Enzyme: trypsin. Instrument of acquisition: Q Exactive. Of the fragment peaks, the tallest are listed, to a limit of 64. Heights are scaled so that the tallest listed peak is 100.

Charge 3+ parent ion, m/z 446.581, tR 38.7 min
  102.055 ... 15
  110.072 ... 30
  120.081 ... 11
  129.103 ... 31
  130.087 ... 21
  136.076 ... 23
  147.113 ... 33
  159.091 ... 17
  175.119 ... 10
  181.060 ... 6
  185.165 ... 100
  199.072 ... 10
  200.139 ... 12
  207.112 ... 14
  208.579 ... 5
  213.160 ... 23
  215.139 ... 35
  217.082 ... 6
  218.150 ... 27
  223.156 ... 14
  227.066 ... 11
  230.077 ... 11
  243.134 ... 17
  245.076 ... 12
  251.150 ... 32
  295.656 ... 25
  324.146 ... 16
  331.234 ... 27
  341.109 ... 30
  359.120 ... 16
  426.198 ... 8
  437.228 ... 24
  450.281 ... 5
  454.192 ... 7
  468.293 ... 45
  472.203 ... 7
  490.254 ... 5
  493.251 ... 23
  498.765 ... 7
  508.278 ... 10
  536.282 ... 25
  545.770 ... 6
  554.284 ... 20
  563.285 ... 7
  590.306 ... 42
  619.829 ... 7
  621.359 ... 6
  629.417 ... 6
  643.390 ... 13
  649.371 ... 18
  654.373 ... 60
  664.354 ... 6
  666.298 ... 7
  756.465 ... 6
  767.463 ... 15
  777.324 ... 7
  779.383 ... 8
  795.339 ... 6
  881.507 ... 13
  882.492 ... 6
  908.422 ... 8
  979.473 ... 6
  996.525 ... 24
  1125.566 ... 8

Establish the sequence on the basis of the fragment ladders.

With m/z 446.581 and charge 3+, the precursor has a neutral mass of 1336.721 Da.

The y ions, taken from the C-terminus, build up from water plus a proton (19.018):
y1 147.113: +128.095 = K
y2 218.150: +71.037 = A
y3 331.234: +113.084 = L/I
y4 468.293: +137.059 = H
y5 654.373: +186.080 = W
y6 767.463: +113.090 = L/I
y7 881.507: +114.044 = N
y8 996.525: +115.018 = D
y9 1125.566: +129.041 = E
From the final y ion to the full peptide (MH+): 212.16 = possibly L/I + V (order not shown)

The steps fix {212.16}EDNLWHLAK, where a mass stands for residues that they leave open. Any L could be I.

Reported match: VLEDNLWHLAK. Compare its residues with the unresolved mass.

- VL: calculated 212.152, observed 212.16
Calculated mass 1336.714 Da; observed 1336.721 Da.

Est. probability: 99%
Labelled peaks:
y(1): 147.113
y(2): 218.150
y(3): 331.234
y(4): 468.293
y(5): 654.373
y(6): 767.463
y(7): 881.507
y(8): 996.525
y(8)^2: 498.765
y(9): 1125.566
y(9)^2: 563.285
y(10)^2: 619.829
b(2): 213.160
y(1)-H2O: 129.103
y(1)-NH3: 130.087
y(2)-H2O: 200.139
y(4)-H2O: 450.281
y(8)-NH3^2: 490.254
y(9)-H2O^2: 554.284
a(2): 185.165
int(LE-CO): 215.139
int(ED-CO): 217.082
int(ED-H2O): 227.066
int(DN): 230.077
int(LE): 243.134
int(ED): 245.076
int(WH): 324.146
int(EDN-H2O): 341.109
int(EDN): 359.120
int(LWH): 437.228
int(LEDN): 472.203
E immonium: 102.055
H immonium: 110.072
W immonium: 159.091
Further peaks fit a co-eluting peptide: HLDAVLVPGGFGR, charge 3, m/z 446.58; its peaks: y(1) 175.119, b(2) 251.150, y(5) 493.251, b(5) 536.282, y(6) 590.306, b(6) 649.371